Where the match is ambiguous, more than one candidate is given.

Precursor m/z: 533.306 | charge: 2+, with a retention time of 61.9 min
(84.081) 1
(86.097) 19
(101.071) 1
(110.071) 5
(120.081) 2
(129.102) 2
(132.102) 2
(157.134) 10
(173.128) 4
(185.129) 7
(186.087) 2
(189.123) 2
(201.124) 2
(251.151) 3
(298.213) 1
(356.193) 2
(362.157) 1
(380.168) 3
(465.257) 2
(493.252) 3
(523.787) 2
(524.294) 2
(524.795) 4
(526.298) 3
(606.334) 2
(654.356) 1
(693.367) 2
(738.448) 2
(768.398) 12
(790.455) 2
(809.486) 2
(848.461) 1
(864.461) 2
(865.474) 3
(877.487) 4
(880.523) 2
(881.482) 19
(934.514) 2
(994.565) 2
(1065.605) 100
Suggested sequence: ALINQHLSGL
ID confidence: confident, 99%
Mods: none
Molecular formula: C47H80N14O14
Calculated monoisotopic mass: 1064.5978 Da
Bonds covered: 8 of 9
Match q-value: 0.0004
Protein's organism: Homo sapiens
Neutral mass: 1064.597 Da
Residues the ladder does not order: H6-L7
Labelled peaks:
1065.605 parent
86.097 immonium L/I
881.482 y8
768.398 y7
157.134 a2
185.129 b2
110.071 immonium H
524.795 parent-NH3++
173.128 int(LS-CO)
877.487 b8
493.252 int(INQH)
526.298 y5
380.168 int(NQH)
251.151 int(HL)
189.123 y2
790.455 b7
934.514 b9
864.461 y8-NH3
201.124 int(LS)
132.102 y1
994.565 y9
356.193 int(INQ)
298.213 b3
101.071 immonium Q
654.356 y6

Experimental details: The sample was taken from Homo sapiens. Experimental condition: run type: fraction series; strain: SK-N-MC expressing HLA-A*02:01; material: cells; health: Ewing sarcoma; treatment: untreated; extract: HLA class I peptides (bb7.2 immunoprecipitation); fraction: 2. The analysis was done without digesting the sample with a protease. Source instrument: Orbitrap Fusion.